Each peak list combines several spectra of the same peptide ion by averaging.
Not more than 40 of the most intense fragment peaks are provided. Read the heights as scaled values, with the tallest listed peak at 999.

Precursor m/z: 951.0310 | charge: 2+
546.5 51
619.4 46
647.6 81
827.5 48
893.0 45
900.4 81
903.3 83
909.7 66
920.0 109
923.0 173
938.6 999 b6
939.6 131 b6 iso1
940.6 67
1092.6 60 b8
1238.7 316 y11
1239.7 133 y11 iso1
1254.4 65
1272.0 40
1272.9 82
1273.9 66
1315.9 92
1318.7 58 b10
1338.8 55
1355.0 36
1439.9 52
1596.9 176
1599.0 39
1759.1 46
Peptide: (itraq8)-GTTVFQPGLLAEAHR (0.90)
Mods: an iTRAQ 8-plex tag on the N-terminus
Elemental formula: C78[13C]7H137N24[15N]O24
Monoisotopic mass: 1900.0473 Da
Intensity explained: 51%
From protein: Magnesium-chelatase subunit ChlD, chloroplastic (CHLD, Q9SJE1)
Position in protein: 202-216
Organism: Arabidopsis thaliana
Order not shown by the fragments: G1-V4, F5-Q6, P7-G8, A11-R15

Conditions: Origin (species): Arabidopsis thaliana. Peptide fragmentation: CID. The fragment scans are low resolution (about ±0.5 m/z).